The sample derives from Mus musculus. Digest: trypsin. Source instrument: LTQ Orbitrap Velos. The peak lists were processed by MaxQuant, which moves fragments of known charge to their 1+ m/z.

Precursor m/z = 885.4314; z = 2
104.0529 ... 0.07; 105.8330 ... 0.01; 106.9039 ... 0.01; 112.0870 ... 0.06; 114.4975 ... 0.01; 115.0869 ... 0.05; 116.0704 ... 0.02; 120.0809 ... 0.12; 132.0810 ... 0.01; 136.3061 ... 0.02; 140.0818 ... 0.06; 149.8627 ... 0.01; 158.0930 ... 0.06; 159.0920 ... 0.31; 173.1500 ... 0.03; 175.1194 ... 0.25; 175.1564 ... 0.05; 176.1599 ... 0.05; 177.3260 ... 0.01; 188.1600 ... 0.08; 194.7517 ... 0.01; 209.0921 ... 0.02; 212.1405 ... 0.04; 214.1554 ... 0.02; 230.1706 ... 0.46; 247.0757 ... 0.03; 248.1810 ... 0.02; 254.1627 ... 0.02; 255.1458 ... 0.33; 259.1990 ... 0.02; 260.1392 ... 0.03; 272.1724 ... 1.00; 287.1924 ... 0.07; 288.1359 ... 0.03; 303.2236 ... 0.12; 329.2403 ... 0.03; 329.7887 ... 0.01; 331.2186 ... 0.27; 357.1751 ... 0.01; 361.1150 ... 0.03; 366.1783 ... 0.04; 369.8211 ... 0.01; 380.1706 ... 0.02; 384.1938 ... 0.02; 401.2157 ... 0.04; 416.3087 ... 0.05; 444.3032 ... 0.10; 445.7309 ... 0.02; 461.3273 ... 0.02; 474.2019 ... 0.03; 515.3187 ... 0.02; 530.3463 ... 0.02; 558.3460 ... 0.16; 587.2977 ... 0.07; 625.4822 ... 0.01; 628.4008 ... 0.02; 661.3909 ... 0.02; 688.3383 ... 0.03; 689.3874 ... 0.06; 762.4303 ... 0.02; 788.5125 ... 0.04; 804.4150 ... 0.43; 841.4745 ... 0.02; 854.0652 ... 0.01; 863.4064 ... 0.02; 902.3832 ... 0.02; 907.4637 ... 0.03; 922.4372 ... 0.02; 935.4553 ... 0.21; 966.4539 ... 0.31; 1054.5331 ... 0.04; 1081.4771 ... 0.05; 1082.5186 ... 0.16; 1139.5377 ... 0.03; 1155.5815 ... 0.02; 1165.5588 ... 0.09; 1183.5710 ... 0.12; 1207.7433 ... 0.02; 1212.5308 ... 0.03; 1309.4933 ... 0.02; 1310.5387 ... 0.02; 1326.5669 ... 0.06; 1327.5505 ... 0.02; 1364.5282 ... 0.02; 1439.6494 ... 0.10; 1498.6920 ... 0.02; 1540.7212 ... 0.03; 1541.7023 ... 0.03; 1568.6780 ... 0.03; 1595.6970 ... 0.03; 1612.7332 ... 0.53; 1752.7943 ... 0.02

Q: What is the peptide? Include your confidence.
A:
* [TMT6plex]-TLNMDMFTWEPR (very strong, 99%)

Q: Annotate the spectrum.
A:
ion	m/z
imm. M	104.05
imm. R-NH3	112.09
imm. F	120.08
y1-NH3	158.09
imm. W	159.09
y1	175.12
intact tag	230.17
MD internal	247.08
y2-H2O	254.16
y2-NH3	255.15
TW-CO internal	260.14
y2	272.17
TW internal	288.14
a1	303.22
b1	331.22
y3	401.22
a2	416.31
b2	444.30
LNMD internal	474.20
a3	530.35
b3	558.35
y4	587.30
a4	661.39
y5	688.34
b4	689.39
b5	804.42
a6	907.46
b6	935.46
y7	966.45
a7	1054.53
y8	1081.48
b7	1082.52
a8	1155.58
b8-H2O	1165.56
b8	1183.57
y9	1212.53
y10	1326.57
y11	1439.65
b10	1498.69

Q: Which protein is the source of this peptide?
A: EGF-like repeat and discoidin I-like domain-containing protein 3 (Edil3, O35474), residues 343 to 354.